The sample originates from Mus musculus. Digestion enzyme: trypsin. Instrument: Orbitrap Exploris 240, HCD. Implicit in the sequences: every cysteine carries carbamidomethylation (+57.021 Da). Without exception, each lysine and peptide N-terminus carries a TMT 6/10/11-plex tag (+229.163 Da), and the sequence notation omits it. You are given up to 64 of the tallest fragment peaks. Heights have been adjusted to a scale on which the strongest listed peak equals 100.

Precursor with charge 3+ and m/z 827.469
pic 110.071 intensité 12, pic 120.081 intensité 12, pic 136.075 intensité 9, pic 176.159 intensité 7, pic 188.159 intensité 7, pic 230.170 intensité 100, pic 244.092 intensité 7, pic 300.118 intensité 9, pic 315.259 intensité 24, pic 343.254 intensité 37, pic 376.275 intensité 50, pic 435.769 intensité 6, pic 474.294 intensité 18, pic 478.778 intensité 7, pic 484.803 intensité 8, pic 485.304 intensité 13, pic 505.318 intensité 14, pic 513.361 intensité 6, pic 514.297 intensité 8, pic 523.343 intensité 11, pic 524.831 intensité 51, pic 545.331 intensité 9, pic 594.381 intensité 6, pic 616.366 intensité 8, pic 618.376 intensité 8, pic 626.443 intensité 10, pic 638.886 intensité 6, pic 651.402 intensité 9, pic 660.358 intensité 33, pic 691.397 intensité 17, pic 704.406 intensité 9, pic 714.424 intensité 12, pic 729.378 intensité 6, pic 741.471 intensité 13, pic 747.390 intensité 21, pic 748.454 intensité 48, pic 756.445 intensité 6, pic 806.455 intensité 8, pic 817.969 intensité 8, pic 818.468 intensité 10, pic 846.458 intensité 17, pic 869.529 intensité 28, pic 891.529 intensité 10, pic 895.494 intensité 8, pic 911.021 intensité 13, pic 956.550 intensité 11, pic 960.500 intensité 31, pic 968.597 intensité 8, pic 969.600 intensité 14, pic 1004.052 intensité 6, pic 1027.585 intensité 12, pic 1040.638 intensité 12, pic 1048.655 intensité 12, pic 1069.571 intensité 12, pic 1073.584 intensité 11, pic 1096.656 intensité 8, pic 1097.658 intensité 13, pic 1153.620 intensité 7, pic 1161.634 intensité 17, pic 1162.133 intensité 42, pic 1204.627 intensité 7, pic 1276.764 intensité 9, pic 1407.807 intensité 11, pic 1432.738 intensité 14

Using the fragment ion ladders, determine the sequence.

The precursor is at m/z 827.469, its charge is 3+, and its neutral mass is 2479.385 Da.

y series, reading in from the C-terminus, initial value water plus a proton (19.018):
y1 376.275: +357.257 = K(+229.16)
y2 505.318: +129.043 = E
y3 691.397: +186.079 = W
y4 1048.655: +357.258 = K(+229.16)
y6 1276.764: +228.109 = tentatively D + L/I, or E + V, or M + P, order unknown
y7 1407.807: +131.043 = M
Beyond the last y ion, up to the whole peptide (MH+): 1072.59 = a gap of unknown composition

Here is the b series, read from the N-terminus and starting from a proton (1.007):
b1 343.254: +342.247 = L/I with the terminal +229.16
b2 474.294: +131.040 = M
b3 545.331: +71.037 = A
b4 660.358: +115.027 = D
b5 747.390: +87.032 = S
b6 846.458: +99.068 = V
b7 960.500: +114.042 = N
b8 1073.584: +113.084 = L/I
b9 1204.627: +131.043 = M
b11 1432.738: +228.111 = tentatively D + L/I, or E + V, or M + P, order unknown

These steps get as far as LMADSVNLM<gap 228.111>KWEK, leaving the gaps open. L = Leu or Ile.

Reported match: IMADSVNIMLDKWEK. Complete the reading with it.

LD accounts for the 228.111 gap (calc. 228.111).
The whole peptide comes to 2479.379 Da, against 2479.385 measured.

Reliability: firm
Ion assignments:
230.170	whole tag
524.831	y4^2
376.275	y1
343.254	b1
660.358	b4
960.500	b7
315.259	a1
747.390	b5
474.294	b2
691.397	y3
846.458	b6
1432.738	b11
505.318	y2
911.021	y11^2
1069.571	y14^2
1048.655	y4
1407.807	y7
1073.584	b8
818.468	a6
545.331	b3
704.406	y7^2
1276.764	y6
817.969	y9^2
895.494	b12^2
1204.627	b9
638.886	y6^2
729.378	b5-H2O
1004.052	y13^2
Further peaks fit a co-eluting peptide: IIGLDQVAGMSETALPGAFK (3+), giving b3 513.361, y2 523.343, y3 594.381, b4 626.443, y4 651.402, b5 741.471, y5 748.454, b6 869.529, b7 968.597, b9 1096.656